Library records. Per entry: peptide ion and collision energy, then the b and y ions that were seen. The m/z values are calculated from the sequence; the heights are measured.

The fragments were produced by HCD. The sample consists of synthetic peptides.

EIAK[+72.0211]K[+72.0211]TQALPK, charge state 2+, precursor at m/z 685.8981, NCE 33
147.113 31 y1
243.134 17 b2
244.166 100 y2
314.171 2 b3
357.250 14 y3
428.287 8 y4
429.258 1 y7^2
507.777 1 b8^2
514.287 3 b4
529.316 15 y8^2
556.345 8 y5
564.835 4 y9^2
657.393 41 y6
714.403 1 b5
815.451 2 b6
857.509 60 y7
943.509 1 b7
1014.547 2 b8
1057.625 20 y8
1128.662 37 y9

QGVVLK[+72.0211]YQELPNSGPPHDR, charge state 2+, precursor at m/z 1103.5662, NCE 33
175.119 15 y1
186.087 12 b2
285.156 41 b3
290.146 4 y2
384.224 13 b4
427.205 2 y3
497.308 7 b5
524.258 5 y4
621.310 16 y5
678.332 12 y6
697.424 4 b6
765.364 8 y7
860.488 4 b7
879.407 3 y8
976.460 100 y9
1089.544 25 y10
1218.586 18 y11
1346.645 29 y12
1509.708 44 y13
1709.824 19 y14
1822.908 10 y15
1921.977 3 y16

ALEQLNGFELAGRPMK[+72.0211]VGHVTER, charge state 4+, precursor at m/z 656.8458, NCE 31
175.119 100 y1
185.128 45 b2
304.162 6 y2
314.171 15 b3
321.172 1 y5^2
349.683 4 y6^2
405.209 8 y3
442.230 57 b4
480.258 3 y12^3
504.278 6 y4
555.314 4 b5
584.646 12 y15^3
613.322 16 y10^2
641.337 7 y5
652.676 25 y17^3
690.690 5 y18^3
691.372 27 y11^2
700.370 5 b13^2
719.883 59 y12^2
726.378 1 b7
728.385 13 y19^3
755.401 21 y13^2
774.407 12 b21^3
811.943 39 y14^2
814.085 7 y21^3
873.446 4 b8
876.465 29 y15^2
949.999 5 y16^2
978.510 22 y17^2
997.543 20 y8
1035.531 23 y18^2
1092.073 5 y19^2

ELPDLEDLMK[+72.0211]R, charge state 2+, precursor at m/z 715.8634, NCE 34
175.119 26 y1
243.134 18 b2
375.235 19 y2
455.214 19 b4
506.276 30 y3
568.298 1 b5
594.800 65 y9^2
619.360 57 y4
651.342 1 y10^2
734.387 84 y5
863.429 98 y6
976.513 92 y7
1091.540 96 y8
1188.593 100 y9

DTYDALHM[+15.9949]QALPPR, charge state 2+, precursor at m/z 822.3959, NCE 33
175.119 47 y1
217.082 14 b2
272.172 12 y2
369.224 100 y3
380.145 6 b3
482.309 17 y4
483.253 9 y8^2
495.172 13 b4
553.346 13 y5
566.209 18 b5
575.313 5 y10^2
679.293 5 b6
681.404 18 y6
764.882 5 y13^2
816.352 15 b7
828.440 14 y7
965.499 22 y8
1078.583 11 y9
1091.446 5 b9
1149.620 6 y10
1162.483 12 b10
1264.647 4 y11
1275.567 11 b11

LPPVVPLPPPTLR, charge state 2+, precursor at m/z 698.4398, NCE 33
175.119 4 y1
211.144 15 b2
288.203 1 y2
308.197 5 b3
340.708 3 y6^2
407.265 8 b4
506.334 15 b5
583.356 1 y5
603.386 1 b6
641.898 20 y12^2
680.409 16 y6
793.493 3 y7
890.546 100 y8
989.614 12 y9
1088.683 4 y10
1185.735 41 y11